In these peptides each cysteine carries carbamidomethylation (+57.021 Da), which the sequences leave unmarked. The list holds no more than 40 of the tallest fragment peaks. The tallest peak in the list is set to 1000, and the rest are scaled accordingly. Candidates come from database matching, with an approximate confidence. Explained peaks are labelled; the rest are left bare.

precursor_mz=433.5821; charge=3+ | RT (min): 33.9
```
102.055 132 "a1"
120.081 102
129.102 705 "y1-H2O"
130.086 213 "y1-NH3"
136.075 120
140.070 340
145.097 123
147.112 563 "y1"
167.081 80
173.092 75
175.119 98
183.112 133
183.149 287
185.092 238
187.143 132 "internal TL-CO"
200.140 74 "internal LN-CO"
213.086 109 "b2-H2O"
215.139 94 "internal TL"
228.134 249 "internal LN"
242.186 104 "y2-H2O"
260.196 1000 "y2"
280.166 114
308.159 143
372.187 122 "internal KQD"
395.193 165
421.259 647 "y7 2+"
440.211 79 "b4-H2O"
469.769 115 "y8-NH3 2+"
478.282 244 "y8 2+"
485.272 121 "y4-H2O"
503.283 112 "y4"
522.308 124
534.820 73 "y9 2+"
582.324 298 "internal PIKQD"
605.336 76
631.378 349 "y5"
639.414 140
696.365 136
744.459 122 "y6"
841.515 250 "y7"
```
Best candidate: ETLNPIKQDIK
Assignment confidence: near certain, 99%
Other possibilities: none in contention
Molecular formula: C57H99N15O19 | Calculated monoisotopic mass: 1297.7242 Da | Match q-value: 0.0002 | Organism: Nasonia vitripennis | Neutral mass: 1297.724 Da

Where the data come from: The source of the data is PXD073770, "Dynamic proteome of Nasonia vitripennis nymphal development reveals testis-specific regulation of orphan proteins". Species of origin: Nasonia vitripennis. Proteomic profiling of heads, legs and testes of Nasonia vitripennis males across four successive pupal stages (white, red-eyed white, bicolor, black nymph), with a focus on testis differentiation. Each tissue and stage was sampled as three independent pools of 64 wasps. Proteins were cut into peptides with trypsin. Instrument for these spectra: Q Exactive HF.